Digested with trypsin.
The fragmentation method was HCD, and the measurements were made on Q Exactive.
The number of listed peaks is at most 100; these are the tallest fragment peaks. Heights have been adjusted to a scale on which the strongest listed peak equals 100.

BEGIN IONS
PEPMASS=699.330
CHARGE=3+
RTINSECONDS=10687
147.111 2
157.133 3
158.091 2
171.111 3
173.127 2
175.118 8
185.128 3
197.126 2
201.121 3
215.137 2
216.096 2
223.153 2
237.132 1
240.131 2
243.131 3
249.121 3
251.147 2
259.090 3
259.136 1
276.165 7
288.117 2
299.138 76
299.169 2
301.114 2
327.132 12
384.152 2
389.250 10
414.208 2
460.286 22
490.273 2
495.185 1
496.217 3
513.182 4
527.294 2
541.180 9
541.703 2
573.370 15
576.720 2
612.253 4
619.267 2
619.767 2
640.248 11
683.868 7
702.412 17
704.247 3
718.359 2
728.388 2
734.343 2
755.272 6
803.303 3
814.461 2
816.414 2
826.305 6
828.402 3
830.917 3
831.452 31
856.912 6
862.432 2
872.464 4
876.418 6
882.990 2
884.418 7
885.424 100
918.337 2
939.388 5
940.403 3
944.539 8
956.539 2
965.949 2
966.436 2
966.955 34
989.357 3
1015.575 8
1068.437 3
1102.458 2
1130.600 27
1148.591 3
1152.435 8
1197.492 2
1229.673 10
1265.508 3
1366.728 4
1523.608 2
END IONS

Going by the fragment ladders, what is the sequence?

The precursor has m/z 699.330 and charge 3+, which gives a neutral mass of 2094.968 Da.

y ions: C-terminus first, starting mass water plus a proton (19.018):
y1 175.118: +156.100 = R
y2 276.165: +101.047 = T
y3 389.250: +113.085 = L/I
y4 460.286: +71.036 = A
y5 573.370: +113.084 = L/I
y6 702.412: +129.042 = E
y7 831.452: +129.040 = E
y8 944.539: +113.087 = L/I
y9 1015.575: +71.036 = A
y10 1130.600: +115.025 = D
y11 1229.673: +99.073 = V
y12 1366.728: +137.055 = H
What remains between the final y ion and the whole peptide (MH+)? 729.25 = a gap, not read here

The b ladder begins at 1.007 (a proton) and is read from the N-terminus:
b2 327.132: +326.125 = maybe Y + Y
b3 384.152: +57.020 = G
b ion 1152.435: +768.283 = a gap, not read here
b ion 1265.508: +113.073 = L/I
b ion 1523.608: +258.100 = maybe E + E

The complement of y 1366.728 lies 346.10 from b 384.152: a gap (could be C(+57.02) + W, in either order)

Combined: [326.125 Da]G[346.10 Da]HVDALEELALTR. These steps give only the mass of each gap. L is written for L/I.

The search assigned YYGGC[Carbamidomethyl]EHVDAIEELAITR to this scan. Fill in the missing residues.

Gap 326.125 -> YY (326.127)
Gap 346.10 -> GC[Carbamidomethyl]E (346.095)
Calculated mass 2094.968 Da; observed 2094.968 Da.

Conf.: 99%
Explained peaks: int(AI-CO) (157.133); y1-NH3 (158.091); y1 (175.118); int(AI) (185.128); int(IT-H2O) (197.126); int(IT) (215.137); int(HV) (237.132); int(IE) (243.131); int(EE) (259.090); y2-NH3 (259.136); y2 (276.165); a2 (299.138); b2 (327.132); b3 (384.152); y3 (389.250); y4 (460.286); y5 (573.370); b10^2 (576.720); y12^2 (683.868); y6 (702.412); y14^2 (828.402); y7 (831.452); y15^2 (856.912); y16-H2O^2 (876.418); y16^2 (885.424); y8 (944.539); y17^2 (966.955); y9 (1015.575); y10 (1130.600); b10 (1152.435); y11 (1229.673); b11 (1265.508); y12 (1366.728); b13 (1523.608)